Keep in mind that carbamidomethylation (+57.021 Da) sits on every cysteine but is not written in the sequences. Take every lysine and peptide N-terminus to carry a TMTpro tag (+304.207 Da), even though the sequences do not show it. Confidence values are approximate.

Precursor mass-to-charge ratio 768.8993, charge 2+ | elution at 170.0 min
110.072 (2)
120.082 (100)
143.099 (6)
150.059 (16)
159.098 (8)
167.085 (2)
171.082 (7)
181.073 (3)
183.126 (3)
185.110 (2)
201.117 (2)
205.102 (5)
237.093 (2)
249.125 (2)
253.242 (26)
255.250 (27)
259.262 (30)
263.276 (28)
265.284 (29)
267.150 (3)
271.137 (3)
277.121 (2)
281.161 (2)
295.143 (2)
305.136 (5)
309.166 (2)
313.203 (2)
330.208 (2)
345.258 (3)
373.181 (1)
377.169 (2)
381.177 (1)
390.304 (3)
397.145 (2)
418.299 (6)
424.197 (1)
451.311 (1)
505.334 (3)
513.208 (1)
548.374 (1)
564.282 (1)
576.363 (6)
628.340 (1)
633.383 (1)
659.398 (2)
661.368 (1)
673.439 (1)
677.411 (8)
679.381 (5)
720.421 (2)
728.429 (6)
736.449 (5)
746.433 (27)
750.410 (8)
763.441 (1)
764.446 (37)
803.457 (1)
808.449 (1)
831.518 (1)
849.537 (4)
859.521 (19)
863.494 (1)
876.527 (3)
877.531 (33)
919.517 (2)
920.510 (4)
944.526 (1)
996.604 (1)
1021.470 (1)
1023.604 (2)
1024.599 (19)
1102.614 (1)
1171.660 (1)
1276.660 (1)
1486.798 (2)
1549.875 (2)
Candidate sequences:
* ISATSIFFESM | 99%
Modifications: only the fixed ones; Elemental formula: C64[13C]7H110N12[15N]2O21S; Theoretical neutral mass: 1535.7866 Da; Precursor error: -1.7 ppm; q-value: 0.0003; Measured neutral mass: 1535.784 Da; Peptide ends: one end was not made by the enzyme; Order not fixed by the main ion series: none
Ion assignments: {"150.059": "y1", "237.093": "y2", "513.208": "y4", "418.299": "b1", "505.334": "b2", "576.363": "b3", "677.411": "b4", "764.446": "b5", "877.531": "b6", "1024.599": "b7", "1171.660": "b8", "659.398": "b4-H2O", "746.433": "b5-H2O", "859.521": "b6-H2O", "390.304": "a1", "548.374": "a3", "736.449": "a5", "849.537": "a6", "996.604": "a7", "267.150": "internal FF-CO", "295.143": "internal FF", "120.082": "Imm-F"}

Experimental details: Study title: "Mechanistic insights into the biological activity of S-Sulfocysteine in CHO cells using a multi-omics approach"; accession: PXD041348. Species: Cricetulus griseus. The study examines how S-sulfocysteine, a cysteine derivative used in feeds, is taken up and metabolized by antibody-producing CHO-K1 GS cells during a fed-batch process. Cells fed cysteine or S-sulfocysteine were sampled over culture days for metabolomics and TMT-based proteomics. These runs are high-pH fractions of one TMT-multiplexed day-10 proteome sample. Conditions of this sample: run type: fraction series; strain: CHO-K1 GS; material: cells; extract: tryptic peptides, high pH reversed-phase fraction; fraction: fraction 3. The protease used was trypsin. The mass spectrometer was timsTOF Pro.